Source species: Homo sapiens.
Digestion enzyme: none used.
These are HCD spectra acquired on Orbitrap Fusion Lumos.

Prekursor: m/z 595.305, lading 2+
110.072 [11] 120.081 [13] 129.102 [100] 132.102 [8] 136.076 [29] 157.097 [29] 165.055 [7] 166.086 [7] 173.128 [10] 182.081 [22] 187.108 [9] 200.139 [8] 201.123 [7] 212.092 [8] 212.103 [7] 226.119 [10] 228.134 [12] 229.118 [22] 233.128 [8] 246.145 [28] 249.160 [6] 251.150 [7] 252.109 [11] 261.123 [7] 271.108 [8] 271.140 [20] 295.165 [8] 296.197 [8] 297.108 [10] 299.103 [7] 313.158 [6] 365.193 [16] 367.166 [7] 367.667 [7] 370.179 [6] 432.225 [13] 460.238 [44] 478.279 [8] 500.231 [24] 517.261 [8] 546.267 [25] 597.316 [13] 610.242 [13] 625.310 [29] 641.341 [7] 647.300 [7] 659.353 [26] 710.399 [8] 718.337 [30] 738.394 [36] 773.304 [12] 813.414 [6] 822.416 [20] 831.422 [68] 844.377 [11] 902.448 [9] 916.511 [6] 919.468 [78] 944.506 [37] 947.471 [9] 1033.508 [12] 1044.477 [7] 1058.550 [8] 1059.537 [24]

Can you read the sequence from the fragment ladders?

The neutral mass is 1188.595 Da for the 2+ precursor at m/z 595.305.

Start at 19.018 (water plus a proton) and follow the y series from the C-terminus:
y1 182.081: +163.063 = Y
y2 295.165: +113.084 = L/I
y3 432.225: +137.060 = H
y4 546.267: +114.042 = N
y5 659.353: +113.086 = L/I
y6 822.416: +163.063 = Y
y7 919.468: +97.052 = P
y8 1033.508: +114.040 = N
The whole peptide (MH+) lies 156.09 above the last y ion, matching maybe R, or G + V; order not shown

b ions in order from the N-terminus, measured from a proton (1.007):
b? 157.097: +156.090 = maybe R, or G + V; order not shown
b? 271.140: +114.043 = N

These steps get as far as <156.090>NPYLNHLY, leaving the gaps open. L = Leu or Ile.

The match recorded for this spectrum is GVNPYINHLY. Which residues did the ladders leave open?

156.090: GV, 156.090 by calculation
Whole peptide: calculated 1188.593 Da, measured 1188.595.

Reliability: 99%
Interpreted peaks: 182.081 is y(1) +Y, 295.165 is y(2) +L, 432.225 is y(3) +H, 546.267 is y(4) +N, 659.353 is y(5) +I, 822.416 is y(6) +Y, 919.468 is y(7) +P, 460.238 is y(7)++, 1033.508 is y(8) +N, 517.261 is y(8)++, 157.097 is b(2) +GV, 271.140 is b(3) +N, 902.448 is y(7)-NH3, 129.102 is a(2), 200.139 is int. IN-CO, 212.103 is int. NP, 228.134 is int. IN, 233.128 is int. PY-CO, 251.150 is int. HL, 252.109 is int. NH, 261.123 is int. PY, 365.193 is int. INH, 478.279 is int. INHL, 625.310 is int. PYINH, 738.394 is int. PYINHL, 110.072 is immonium H, 136.076 is immonium Y